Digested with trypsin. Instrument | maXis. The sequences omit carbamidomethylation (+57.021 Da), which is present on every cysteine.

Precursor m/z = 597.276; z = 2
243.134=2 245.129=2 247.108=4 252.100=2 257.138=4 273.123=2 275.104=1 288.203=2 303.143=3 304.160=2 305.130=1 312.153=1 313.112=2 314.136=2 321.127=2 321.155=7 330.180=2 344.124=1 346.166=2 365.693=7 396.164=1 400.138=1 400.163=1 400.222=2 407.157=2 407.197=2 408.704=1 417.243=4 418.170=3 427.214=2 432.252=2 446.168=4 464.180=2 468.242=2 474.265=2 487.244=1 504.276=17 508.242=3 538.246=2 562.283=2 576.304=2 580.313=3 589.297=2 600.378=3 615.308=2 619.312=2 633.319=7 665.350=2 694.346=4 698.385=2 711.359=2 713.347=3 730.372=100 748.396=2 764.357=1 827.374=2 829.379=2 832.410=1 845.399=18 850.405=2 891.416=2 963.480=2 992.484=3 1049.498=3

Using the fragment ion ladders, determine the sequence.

The precursor at m/z 597.276, charge 2+, has a neutral mass of 1192.537 Da.

y series (read from the C-terminus; start 19.018, water plus a proton):
y2 304.160: +285.142 = tentatively E + R, or V + W, order unknown
y3 417.243: +113.083 = L/I
y4 504.276: +87.033 = S
y5 633.319: +129.043 = E
y6 730.372: +97.053 = P
y7 845.399: +115.027 = D
y8 992.484: +147.085 = F
y9 1049.498: +57.014 = G
Going from the last y ion to the whole peptide (MH+): 144.05 = tentatively G + S, order unknown

These singly charged ions give only part of the sequence: (144.05 Da)GFDPESL(285.142 Da). Read L as L or I.

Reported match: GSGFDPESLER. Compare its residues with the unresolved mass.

144.05 Da is GS, whose residues add up to 144.053.
285.142 Da is ER, whose residues add up to 285.144.
Its calculated mass is 1192.536 Da, and the precursor gives 1192.537.

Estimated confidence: 0.99
Peak annotations: 304.16 (y_2+), 417.24 (y_3+), 504.28 (y_4+), 633.32 (y_5+), 730.37 (y_6+), 365.69 (y_6++), 845.40 (y_7+), 992.48 (y_8+), 1049.50 (y_9+), 464.18 (b_5+), 400.22 (y_3-NH3+), 487.24 (y_4-NH3+), 615.31 (y_5-H2O+), 713.35 (y_6-NH3+), 827.37 (y_7-H2O+), 446.17 (b_5-H2O+), 243.13 (LE internal), 314.14 (PES internal), 407.16 (SGFD internal)